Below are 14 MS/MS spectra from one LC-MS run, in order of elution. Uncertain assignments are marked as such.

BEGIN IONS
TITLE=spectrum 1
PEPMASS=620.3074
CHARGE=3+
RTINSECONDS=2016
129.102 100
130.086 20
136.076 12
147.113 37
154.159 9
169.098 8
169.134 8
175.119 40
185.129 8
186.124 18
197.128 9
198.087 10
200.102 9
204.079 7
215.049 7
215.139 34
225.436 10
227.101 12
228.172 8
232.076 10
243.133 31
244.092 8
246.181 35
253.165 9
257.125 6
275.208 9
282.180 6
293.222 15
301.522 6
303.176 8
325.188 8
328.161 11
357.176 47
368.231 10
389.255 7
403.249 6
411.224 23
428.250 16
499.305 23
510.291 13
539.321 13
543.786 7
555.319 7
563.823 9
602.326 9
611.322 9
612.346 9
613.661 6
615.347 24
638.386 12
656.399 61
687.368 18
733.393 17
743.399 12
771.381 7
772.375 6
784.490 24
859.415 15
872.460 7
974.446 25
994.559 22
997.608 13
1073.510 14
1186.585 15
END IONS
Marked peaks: 147.113 [y1] | 275.208 [y2] | 687.368 [y6] | 859.415 [y8] | 974.446 [y9] | 1073.510 [y10] | 1186.585 [y11] | 232.076 [b2] | 129.102 [y1-H2O] | 130.086 [y1-NH3] | 204.079 [a2]
What it could be:
#1 AC[+57.0215]GAQALLVDGDGPEEKK as its M+1 isotope (90%)
Molecular formula: C77H128N22O29S; Measured neutral mass: 1857.900 Da (M+1 peak)

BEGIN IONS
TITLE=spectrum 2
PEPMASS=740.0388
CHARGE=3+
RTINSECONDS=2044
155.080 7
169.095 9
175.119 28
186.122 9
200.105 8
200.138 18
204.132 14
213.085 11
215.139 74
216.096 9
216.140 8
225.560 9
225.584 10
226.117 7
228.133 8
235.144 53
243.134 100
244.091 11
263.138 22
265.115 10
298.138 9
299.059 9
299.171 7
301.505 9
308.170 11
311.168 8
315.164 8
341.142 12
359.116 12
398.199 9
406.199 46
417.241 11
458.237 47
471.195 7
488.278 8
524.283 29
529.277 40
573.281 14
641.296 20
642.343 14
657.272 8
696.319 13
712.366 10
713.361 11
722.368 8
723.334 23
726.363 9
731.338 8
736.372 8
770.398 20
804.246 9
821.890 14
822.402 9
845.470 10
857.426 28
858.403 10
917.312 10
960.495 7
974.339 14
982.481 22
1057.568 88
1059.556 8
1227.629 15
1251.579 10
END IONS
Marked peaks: 417.241 [y4] | 488.278 [y5] | 845.470 [y8] | 960.495 [y9] | 1057.568 [y10] | 529.277 [y10 2+] | 821.890 [y16 2+] | 857.426 [y17 2+] | 243.134 [b2] | 406.199 [b3] | 642.343 [y7-H2O] | 215.139 [a2] | 228.133 [internal-VAG] | 244.091 [internal-AGD] | 299.171 [internal-QGL] | 315.164 [internal-ATAA] | 359.116 [internal-DDQ] | 398.199 [internal-PDK[+57.0215]] | 216.140 [a2 M+1]
What it could be:
#1 LEYVAGDDQGLPDK[+57.0215]ATAAAQK (30%)
#2 LEYVAGDDQGLPDKATAAAQK[+57.0215] (5%)
Localization is not certain.
Measured neutral mass: 2217.095 Da

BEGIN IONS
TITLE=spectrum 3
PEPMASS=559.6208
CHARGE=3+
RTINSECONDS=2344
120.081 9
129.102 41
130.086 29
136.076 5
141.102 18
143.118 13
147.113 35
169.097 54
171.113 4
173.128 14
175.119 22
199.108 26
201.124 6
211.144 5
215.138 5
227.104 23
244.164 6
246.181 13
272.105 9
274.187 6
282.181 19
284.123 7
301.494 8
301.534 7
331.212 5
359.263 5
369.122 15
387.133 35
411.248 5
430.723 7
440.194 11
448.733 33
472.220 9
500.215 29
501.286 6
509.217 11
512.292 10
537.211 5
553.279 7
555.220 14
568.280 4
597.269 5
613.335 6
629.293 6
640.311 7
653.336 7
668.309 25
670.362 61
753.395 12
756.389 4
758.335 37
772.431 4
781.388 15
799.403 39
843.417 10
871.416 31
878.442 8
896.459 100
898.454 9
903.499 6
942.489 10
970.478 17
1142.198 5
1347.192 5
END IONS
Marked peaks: 175.119 [y1] | 274.187 [y2] | 411.248 [y3] | 512.292 [y4] | 613.335 [y5] | 670.362 [y6] | 799.403 [y7] | 896.459 [y8] | 448.733 [y8 2+] | 272.105 [b2] | 387.133 [b3] | 500.215 [b4] | 597.269 [b5] | 668.309 [b6] | 781.388 [b7] | 878.442 [b8] | 653.336 [y6-NH3] | 369.122 [b3-H2O] | 430.723 [b8-H2O 2+] | 472.220 [a4] | 640.311 [a6] | 753.395 [a7] | 141.102 [internal-PA-CO] | 169.097 [internal-PA] | 199.108 [internal-PE-CO] | 211.144 [internal-LP] | 227.104 [internal-PE] | 282.181 [internal-LPA] | 284.123 [internal-PEG]
What it could be:
#1 C[+39.9949]KDLPALPEGTTHVR (75%)
Measured neutral mass: 1675.841 Da

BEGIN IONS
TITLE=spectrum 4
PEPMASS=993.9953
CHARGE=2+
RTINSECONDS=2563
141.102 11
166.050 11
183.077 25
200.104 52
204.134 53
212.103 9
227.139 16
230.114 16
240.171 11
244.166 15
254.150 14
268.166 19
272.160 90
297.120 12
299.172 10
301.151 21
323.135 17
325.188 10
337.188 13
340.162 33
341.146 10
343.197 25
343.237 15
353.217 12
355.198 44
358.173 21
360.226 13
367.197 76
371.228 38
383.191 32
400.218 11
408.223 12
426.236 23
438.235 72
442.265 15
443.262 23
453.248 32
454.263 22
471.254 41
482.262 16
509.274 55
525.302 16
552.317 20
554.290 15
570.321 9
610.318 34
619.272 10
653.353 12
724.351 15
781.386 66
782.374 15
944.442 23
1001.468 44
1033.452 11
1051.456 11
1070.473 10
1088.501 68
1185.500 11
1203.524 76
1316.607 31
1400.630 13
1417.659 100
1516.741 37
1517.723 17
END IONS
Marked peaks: none
What it could be: unidentified
Measured neutral mass: 1985.976 Da

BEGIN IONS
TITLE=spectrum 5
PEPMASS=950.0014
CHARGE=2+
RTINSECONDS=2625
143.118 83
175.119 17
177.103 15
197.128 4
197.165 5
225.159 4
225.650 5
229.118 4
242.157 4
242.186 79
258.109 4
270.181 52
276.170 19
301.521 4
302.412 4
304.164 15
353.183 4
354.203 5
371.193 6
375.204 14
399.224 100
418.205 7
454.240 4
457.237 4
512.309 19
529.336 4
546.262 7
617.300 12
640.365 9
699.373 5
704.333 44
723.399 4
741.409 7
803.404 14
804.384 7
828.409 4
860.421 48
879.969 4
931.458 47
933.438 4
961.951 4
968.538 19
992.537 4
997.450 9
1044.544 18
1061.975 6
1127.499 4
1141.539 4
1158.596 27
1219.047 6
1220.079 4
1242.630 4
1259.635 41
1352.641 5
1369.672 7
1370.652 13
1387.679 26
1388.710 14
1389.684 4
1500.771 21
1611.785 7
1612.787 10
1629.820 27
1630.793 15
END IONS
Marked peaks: 175.119 [y1] | 304.164 [y2] | 418.205 [y3] | 546.262 [y4] | 617.300 [y5] | 704.333 [y6] | 803.404 [y7] | 860.421 [y8] | 931.458 [y9] | 1044.544 [y10] | 1158.596 [y11] | 1259.635 [y12] | 1500.771 [y14] | 1629.820 [y15] | 270.181 [b2] | 399.224 [b3] | 512.309 [b4] | 640.365 [b5] | 741.409 [b6] | 968.538 [b8] | 1369.672 [y13-H2O] | 1612.787 [y15-NH3] | 723.399 [b6-H2O] | 143.118 [a1] | 242.186 [a2] | 229.118 [internal-VE] | 353.183 [internal-ELQ-H2O] | 371.193 [internal-ELQ] | 457.237 [internal-LQTN]
What it could be:
#1 [+57.0215]-IVELQTNLAGVSAQNER (65%)
Measured neutral mass: 1897.988 Da

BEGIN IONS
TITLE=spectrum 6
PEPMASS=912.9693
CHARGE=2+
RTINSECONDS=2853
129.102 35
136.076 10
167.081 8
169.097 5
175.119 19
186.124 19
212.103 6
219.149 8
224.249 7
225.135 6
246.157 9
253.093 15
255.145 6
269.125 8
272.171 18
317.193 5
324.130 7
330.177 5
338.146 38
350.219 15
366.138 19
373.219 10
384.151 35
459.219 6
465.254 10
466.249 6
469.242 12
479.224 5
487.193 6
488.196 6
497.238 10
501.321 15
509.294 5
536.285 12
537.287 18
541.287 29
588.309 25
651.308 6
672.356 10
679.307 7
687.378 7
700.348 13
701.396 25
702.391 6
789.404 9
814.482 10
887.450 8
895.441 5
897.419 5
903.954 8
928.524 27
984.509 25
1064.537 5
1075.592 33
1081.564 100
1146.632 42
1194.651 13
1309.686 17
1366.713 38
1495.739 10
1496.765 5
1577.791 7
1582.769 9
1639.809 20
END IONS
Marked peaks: 175.119 [y1] | 246.157 [y2] | 317.193 [y3] | 501.321 [y5] | 687.378 [y7] | 887.450 [y9] | 984.509 [y10] | 1081.564 [y11] | 541.287 [y11 2+] | 1194.651 [y12] | 1309.686 [y13] | 1366.713 [y14] | 1577.791 [y17] | 789.404 [y17 2+] | 1064.537 [y11-NH3] | 219.149 [a2] | 903.954 [precursor-NH3 2+] | 212.103 [internal-PGG] | 269.125 [internal-PGGG] | 384.151 [internal-PGGGD] | 497.238 [internal-PGGGDL]
What it could be:
#1 VFPGGGDLPPAEADAIAAR as its M+1 isotope (99%)
Molecular formula: C81H126N22O26; Measured neutral mass: 1823.924 Da (M+1 peak)

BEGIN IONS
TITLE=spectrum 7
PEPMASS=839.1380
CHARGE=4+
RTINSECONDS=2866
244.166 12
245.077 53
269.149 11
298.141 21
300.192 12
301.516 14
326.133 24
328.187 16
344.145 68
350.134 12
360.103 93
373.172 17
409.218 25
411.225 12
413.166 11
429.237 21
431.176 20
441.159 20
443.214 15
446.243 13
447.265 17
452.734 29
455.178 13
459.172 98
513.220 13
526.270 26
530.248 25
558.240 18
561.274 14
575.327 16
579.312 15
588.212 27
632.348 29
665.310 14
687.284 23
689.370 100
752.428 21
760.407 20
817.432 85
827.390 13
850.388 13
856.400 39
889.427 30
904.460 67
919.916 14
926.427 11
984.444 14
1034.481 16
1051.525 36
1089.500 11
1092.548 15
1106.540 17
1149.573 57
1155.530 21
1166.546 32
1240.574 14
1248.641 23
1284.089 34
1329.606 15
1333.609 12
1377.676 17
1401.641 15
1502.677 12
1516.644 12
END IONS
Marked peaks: 447.265 [y4] | 575.327 [y6] | 632.348 [y7] | 689.370 [y8] | 760.407 [y9] | 817.432 [y10] | 409.218 [y10 2+] | 904.460 [y11] | 452.734 [y11 2+] | 1051.525 [y12] | 526.270 [y12 2+] | 1166.546 [y13] | 1329.606 [y14] | 665.310 [y14 2+] | 919.916 [y19 2+] | 984.444 [y20 2+] | 1155.530 [y23 2+] | 1240.574 [y25 2+] | 827.390 [y25 3+] | 1284.089 [y26 2+] | 856.400 [y26 3+] | 1333.609 [y27 2+] | 889.427 [y27 3+] | 344.145 [b3] | 459.172 [b4] | 558.240 [b5] | 687.284 [b6] | 926.427 [b17 2+] | 1089.500 [y22-NH3 2+] | 326.133 [b3-H2O] | 441.159 [b4-H2O] | 1516.644 [b31-H2O 2+] | 431.176 [a4] | 530.248 [a5] | 245.077 [internal-DE] | 328.187 [internal-VEV] | 350.134 [internal-AYD] | 360.103 [internal-DED] | 373.172 [internal-EVSG] | 443.214 [internal-DVEV]
What it could be:
#1 VDEDVEVSGIDQVEHAETAYDFSGAGGGAGSRK as its M+1 isotope (99%)
Molecular formula: C140H214N40O56; Measured neutral mass: 3352.523 Da (M+1 peak)

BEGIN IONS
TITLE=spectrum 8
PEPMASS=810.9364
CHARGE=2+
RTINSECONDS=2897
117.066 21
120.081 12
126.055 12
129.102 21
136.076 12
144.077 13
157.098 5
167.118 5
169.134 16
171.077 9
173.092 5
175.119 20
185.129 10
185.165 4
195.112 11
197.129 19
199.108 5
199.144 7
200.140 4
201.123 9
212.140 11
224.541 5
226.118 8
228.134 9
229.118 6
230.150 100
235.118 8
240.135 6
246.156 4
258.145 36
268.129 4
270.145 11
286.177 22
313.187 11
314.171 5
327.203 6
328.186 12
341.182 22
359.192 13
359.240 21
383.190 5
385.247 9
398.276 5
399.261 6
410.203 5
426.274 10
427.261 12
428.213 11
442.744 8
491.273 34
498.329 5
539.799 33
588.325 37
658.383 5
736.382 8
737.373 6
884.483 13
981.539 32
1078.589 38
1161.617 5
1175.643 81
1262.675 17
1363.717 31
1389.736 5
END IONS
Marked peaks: 175.119 [y1] | 359.240 [y3] | 658.383 [y6] | 884.483 [y8] | 442.744 [y8 2+] | 981.539 [y9] | 491.273 [y9 2+] | 1078.589 [y10] | 539.799 [y10 2+] | 1175.643 [y11] | 588.325 [y11 2+] | 1262.675 [y12] | 1363.717 [y13] | 258.145 [b2] | 359.192 [b3] | 240.135 [b2-H2O] | 341.182 [b3-H2O] | 428.213 [b4-H2O] | 117.066 [a1] | 230.150 [a2] | 167.118 [internal-PP-CO] | 185.129 [internal-AL] | 195.112 [internal-PP] | 201.123 [internal-LD-CO] | 229.118 [internal-LD] | 314.171 [internal-EAL] | 383.190 [internal-TSPP]
What it could be:
#1 [+57.0215]-SITSPPPPEALDALR (60%)
Measured neutral mass: 1619.858 Da

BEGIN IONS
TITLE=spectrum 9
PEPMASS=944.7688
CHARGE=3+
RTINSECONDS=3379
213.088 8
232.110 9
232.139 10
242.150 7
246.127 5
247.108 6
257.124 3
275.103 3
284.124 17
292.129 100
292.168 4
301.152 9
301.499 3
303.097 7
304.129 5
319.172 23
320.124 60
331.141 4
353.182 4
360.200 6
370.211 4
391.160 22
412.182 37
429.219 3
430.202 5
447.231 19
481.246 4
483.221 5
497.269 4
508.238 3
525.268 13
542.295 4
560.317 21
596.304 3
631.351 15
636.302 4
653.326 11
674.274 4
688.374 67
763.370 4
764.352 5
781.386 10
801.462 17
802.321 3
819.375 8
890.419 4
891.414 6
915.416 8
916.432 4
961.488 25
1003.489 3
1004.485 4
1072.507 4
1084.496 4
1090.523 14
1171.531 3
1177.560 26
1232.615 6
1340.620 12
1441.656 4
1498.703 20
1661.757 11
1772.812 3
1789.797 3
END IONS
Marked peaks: 232.139 [y2] | 319.172 [y3] | 447.231 [y4] | 560.317 [y5] | 631.351 [y6] | 688.374 [y7] | 801.462 [y8] | 961.488 [y9] | 481.246 [y9 2+] | 1090.523 [y10] | 1177.560 [y11] | 1340.620 [y12] | 1441.656 [y13] | 1498.703 [y14] | 1661.757 [y15] | 1789.797 [y16] | 320.124 [b2] | 391.160 [b3] | 674.274 [b6] | 802.321 [b7] | 915.416 [b8] | 1171.531 [b10] | 429.219 [y4-H2O] | 430.202 [y4-NH3] | 542.295 [y5-H2O] | 1072.507 [y10-H2O] | 1772.812 [y16-NH3] | 292.129 [a2] | 213.088 [internal-PD] | 242.150 [internal-QL] | 257.124 [internal-QQ] | 284.124 [internal-APD] | 331.141 [internal-C[+57.0215]LG] | 412.182 [internal-PDAQ] | 525.268 [internal-PDAQL] | 653.326 [internal-PDAQLQ]
What it could be:
#1 [+57.0215]-DFAPDAQLQQYGTYSEC[+57.0215]LGALQSGR (65%)
#2 D[+57.0215]FAPDAQLQQYGTYSEC[+57.0215]LGALQSGR (5%)
Localization is not certain.
Measured neutral mass: 2831.285 Da

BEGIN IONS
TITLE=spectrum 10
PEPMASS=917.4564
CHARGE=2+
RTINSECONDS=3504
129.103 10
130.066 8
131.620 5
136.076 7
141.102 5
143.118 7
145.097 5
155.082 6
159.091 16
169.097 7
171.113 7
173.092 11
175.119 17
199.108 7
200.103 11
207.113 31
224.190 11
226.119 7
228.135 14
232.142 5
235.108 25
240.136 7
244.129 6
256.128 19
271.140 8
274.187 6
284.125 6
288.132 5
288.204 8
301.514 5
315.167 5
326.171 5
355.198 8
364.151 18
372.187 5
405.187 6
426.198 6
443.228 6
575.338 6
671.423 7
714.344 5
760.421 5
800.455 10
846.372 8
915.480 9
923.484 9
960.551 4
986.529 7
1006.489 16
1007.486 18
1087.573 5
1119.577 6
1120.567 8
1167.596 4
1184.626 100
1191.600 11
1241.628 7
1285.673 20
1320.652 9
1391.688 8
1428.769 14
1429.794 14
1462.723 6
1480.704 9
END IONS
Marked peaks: 575.338 [y5] | 1006.489 [y9] | 1119.577 [y10] | 173.092 [b2] | 244.129 [b3] | 372.187 [b4] | 443.228 [b5] | 714.344 [b8] | 129.103 [y1-H2O] | 155.082 [b2-H2O] | 226.119 [b3-H2O] | 426.198 [b5-NH3] | 145.097 [a2] | 1007.486 [y9 M+1]
What it could be:
#1 TAAQAAEAIGC[+57.0215]DVSEIVK as its M+1 isotope (90%)
Molecular formula: C76H129N21O29S; Measured neutral mass: 1832.898 Da (M+1 peak)

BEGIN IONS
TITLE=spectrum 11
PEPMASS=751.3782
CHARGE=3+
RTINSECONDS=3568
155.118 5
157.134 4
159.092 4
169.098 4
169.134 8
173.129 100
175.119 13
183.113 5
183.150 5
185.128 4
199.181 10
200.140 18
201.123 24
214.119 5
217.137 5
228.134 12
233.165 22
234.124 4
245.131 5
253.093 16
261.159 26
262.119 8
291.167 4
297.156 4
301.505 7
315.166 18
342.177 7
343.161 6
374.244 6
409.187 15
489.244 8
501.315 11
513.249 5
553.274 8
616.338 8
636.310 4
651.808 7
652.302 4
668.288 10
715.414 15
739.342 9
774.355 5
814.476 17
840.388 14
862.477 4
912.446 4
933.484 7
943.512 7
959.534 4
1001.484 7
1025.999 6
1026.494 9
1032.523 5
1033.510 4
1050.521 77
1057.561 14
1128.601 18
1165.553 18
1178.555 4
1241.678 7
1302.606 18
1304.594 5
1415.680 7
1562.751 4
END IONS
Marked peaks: 175.119 [y1] | 553.274 [y4] | 739.342 [y6] | 840.388 [y7] | 1050.521 [y9] | 1165.553 [y10] | 1302.606 [y11] | 651.808 [y11 2+] | 1415.680 [y12] | 1562.751 [y13] | 912.446 [y15 2+] | 1025.999 [y17 2+] | 201.123 [b2] | 315.166 [b3] | 1032.523 [y9-H2O] | 1033.510 [y9-NH3] | 183.113 [b2-H2O] | 297.156 [b3-H2O] | 173.129 [a2] | 200.140 [internal-NI-CO] | 214.119 [internal-VN] | 228.134 [internal-NI] | 233.165 [internal-FI-CO] | 234.124 [internal-NF-CO] | 253.093 [internal-HD] | 261.159 [internal-FI] | 262.119 [internal-NF] | 342.177 [internal-NIN] | 409.187 [internal-NFF] | 489.244 [internal-NINF] | 513.249 [internal-FIHD] | 1026.494 [y17 2+ M+1]
What it could be:
#1 TVNINFFIHDPITGEQYSR as its M+1 isotope (99%)
Molecular formula: C102H151N27O31; Measured neutral mass: 2251.113 Da (M+1 peak)

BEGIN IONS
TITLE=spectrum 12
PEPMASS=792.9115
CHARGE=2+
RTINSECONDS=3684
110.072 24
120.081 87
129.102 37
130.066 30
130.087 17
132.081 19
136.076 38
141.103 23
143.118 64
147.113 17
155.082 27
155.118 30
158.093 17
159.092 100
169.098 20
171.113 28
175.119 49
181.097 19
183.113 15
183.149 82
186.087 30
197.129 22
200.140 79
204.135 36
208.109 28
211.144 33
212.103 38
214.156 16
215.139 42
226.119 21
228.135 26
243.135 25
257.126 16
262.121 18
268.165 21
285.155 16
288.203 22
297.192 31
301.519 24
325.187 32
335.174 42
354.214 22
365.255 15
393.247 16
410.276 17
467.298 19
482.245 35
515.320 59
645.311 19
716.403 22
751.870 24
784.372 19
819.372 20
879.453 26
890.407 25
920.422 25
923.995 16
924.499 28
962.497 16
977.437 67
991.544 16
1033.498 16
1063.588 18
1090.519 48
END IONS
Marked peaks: 147.113 [y1] | 335.174 [y2] | 482.245 [y3] | 645.311 [y4] | 819.372 [y6] | 890.407 [y7] | 977.437 [y8] | 1090.519 [y9] | 171.113 [b2] | 228.135 [b3] | 285.155 [b4] | 129.102 [y1-H2O] | 130.087 [y1-NH3] | 143.118 [a2] | 200.140 [a3] | 212.103 [internal-GGP] | 268.165 [internal-GPI] | 325.187 [internal-IGGP] | 120.081 [imm F] | 136.076 [imm Y]
What it could be:
#1 GIGGPILSASSYFM[+57.0215]K (70%)
Measured neutral mass: 1583.808 Da

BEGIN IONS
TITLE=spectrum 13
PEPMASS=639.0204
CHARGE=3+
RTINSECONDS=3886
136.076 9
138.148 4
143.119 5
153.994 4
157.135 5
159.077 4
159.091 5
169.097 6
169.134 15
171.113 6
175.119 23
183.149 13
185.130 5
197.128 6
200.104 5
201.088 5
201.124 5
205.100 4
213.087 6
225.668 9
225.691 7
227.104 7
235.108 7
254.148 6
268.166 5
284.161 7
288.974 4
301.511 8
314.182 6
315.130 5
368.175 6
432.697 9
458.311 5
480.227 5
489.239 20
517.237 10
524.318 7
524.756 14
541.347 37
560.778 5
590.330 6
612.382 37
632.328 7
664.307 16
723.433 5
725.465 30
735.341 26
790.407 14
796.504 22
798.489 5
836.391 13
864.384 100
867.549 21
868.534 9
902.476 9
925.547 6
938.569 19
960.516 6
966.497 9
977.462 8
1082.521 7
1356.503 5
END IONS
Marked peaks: 175.119 [y1] | 541.347 [y5] | 612.382 [y6] | 725.465 [y7] | 796.504 [y8] | 867.549 [y9] | 938.569 [y10] | 517.237 [b4] | 664.307 [b5] | 735.341 [b6] | 368.175 [b6 2+] | 864.384 [b7] | 432.697 [b7 2+] | 977.462 [b8] | 489.239 [b8 2+] | 524.756 [b9 2+] | 314.182 [y3-NH3] | 524.318 [y5-NH3] | 480.227 [b8-H2O 2+] | 836.391 [a7] | 143.119 [internal-IG-CO] | 157.135 [internal-IA-CO] | 169.097 [internal-AP] | 171.113 [internal-IG] | 185.130 [internal-IA] | 201.088 [internal-AE] | 268.166 [internal-PIG]
What it could be:
#1 [+57.0215]-RTSDFAEIAAALAPIGVR (65%)
Measured neutral mass: 1914.039 Da

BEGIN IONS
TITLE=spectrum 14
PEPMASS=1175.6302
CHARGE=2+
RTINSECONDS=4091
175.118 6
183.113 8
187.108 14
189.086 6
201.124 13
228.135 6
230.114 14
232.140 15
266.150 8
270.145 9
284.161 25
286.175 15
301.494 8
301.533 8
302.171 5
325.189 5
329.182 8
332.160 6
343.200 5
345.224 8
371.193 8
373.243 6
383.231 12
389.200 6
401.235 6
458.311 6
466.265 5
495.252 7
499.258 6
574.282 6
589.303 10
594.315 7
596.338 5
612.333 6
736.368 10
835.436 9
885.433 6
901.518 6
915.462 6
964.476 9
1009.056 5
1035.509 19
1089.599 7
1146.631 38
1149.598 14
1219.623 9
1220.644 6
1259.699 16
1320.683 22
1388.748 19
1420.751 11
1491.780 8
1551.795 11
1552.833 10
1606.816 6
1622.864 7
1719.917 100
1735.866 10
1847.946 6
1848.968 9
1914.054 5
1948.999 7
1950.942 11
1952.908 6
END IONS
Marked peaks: 175.118 [y1] | 232.140 [y2] | 345.224 [y3] | 458.311 [y4] | 901.518 [y8] | 1089.599 [y10] | 1146.631 [y11] | 1259.699 [y12] | 1388.748 [y13] | 1551.795 [y14] | 1622.864 [y15] | 1719.917 [y16] | 1847.946 [y17] | 1948.999 [y18] | 201.124 [b2] | 302.171 [b3] | 401.235 [b4] | 183.113 [b2-H2O] | 284.161 [b3-H2O] | 383.231 [b4-H2O] | 612.333 [b6-H2O] | 373.243 [a4] | 189.086 [internal-ST] | 230.114 [internal-TQ] | 329.182 [internal-VTQ] | 332.160 [internal-PAY] | 389.200 [internal-STVT] | 574.282 [internal-PAYEI]
What it could be:
#1 ISTVTQPAYEIGSTAMQLLLGR as its M+1 isotope (99%)
Molecular formula: C103H173N27O33S; Measured neutral mass: 2349.246 Da (M+1 peak)

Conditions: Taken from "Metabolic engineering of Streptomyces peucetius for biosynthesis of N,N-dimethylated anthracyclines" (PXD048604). The sample material stems from Streptomyces peucetius subsp. caesius. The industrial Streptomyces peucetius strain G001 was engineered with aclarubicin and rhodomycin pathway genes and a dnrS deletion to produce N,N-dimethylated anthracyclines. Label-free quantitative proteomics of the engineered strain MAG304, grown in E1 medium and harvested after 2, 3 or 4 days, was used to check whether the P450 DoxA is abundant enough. The enzyme used for digestion was trypsin. Spectra were acquired by HCD fragmentation; the instrument was Q Exactive HF.